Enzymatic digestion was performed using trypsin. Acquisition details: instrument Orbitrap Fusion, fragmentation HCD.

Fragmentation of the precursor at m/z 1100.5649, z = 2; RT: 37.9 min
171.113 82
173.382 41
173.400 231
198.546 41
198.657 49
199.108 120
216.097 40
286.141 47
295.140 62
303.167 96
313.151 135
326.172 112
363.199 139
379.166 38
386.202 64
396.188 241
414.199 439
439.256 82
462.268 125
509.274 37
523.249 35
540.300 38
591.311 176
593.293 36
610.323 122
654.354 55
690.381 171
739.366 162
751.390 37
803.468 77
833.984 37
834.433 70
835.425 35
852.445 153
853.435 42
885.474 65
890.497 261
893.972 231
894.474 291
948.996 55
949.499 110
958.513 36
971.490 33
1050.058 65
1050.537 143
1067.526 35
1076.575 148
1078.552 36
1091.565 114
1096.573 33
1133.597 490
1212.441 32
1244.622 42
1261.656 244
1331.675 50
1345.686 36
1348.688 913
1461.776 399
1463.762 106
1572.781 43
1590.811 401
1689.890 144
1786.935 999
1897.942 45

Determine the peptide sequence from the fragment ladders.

The precursor is at m/z 1100.5649, its charge is 2+, and its neutral mass is 2199.115 Da.

Take water plus a proton (19.018) as the start and read the y series from the C-terminus:
y ion 363.199: +344.181 = unidentified residues
y ion 462.268: +99.069 = V
y ion 591.311: +129.043 = E
y ion 690.381: +99.070 = V
y ion 803.468: +113.087 = L/I
y ion 890.497: +87.029 = S
y ion 1076.575: +186.078 = W
y ion 1133.597: +57.022 = G
y ion 1261.656: +128.059 = Q
y ion 1348.688: +87.032 = S
y ion 1461.776: +113.088 = L/I
y ion 1590.811: +129.035 = perhaps E
y ion 1689.890: +99.079 = V
y ion 1786.935: +97.045 = P
Last y -> MH+ (whole peptide): 413.19 = unidentified residues

b ions, from the N-terminus, starting at a proton (1.007):
b2 199.108: +198.101 = possibly P + T (order not shown)
b3 286.141: +87.033 = S
b4 414.199: +128.058 = Q
b6 610.323: +196.124 = possibly P + V (order not shown)
b7 739.366: +129.043 = perhaps E
b8 852.445: +113.079 = L/I

From these steps alone: <gap 198.101>SQPV<gap 129.043>LSQGWSLVEV<gap 344.181>. L = Leu or Ile.

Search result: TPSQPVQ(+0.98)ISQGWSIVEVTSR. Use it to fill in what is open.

198.101 = TP (calculated 198.100)
129.043 = Q(+0.98) (calculated 129.043)
344.181 = TSR (calculated 344.181)
Whole peptide: calculated 2199.117 Da, measured 2199.115.

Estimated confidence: 0.99
Fragment matches:
363.20 y(3)
462.27 y(4)
591.31 y(5)
690.38 y(6)
803.47 y(7)
890.50 y(8)
1076.58 y(9)
1133.60 y(10)
1261.66 y(11)
1348.69 y(12)
1461.78 y(13)
1590.81 y(14)
1689.89 y(15)
1786.94 y(16)
893.97 y(16)++
199.11 b(2)
286.14 b(3)
414.20 b(4)
610.32 b(6)
739.37 b(7)
852.45 b(8)
1244.62 y(11)-NH3
949.00 y(17)-H2O++
396.19 b(4)-H2O
593.29 b(6)-NH3
834.43 b(8)-H2O
835.43 b(8)-NH3
171.11 a(2)
386.20 a(4)
1091.57 prec-H2O++
216.10 SQ internal
295.14 PSQ-H2O internal
313.15 PSQ internal
326.17 PVQ(+0.98) internal
439.26 PVQ(+0.98)I internal
509.27 PSQPV internal
894.47 y(16)++ isotope
949.50 y(17)-H2O++ isotope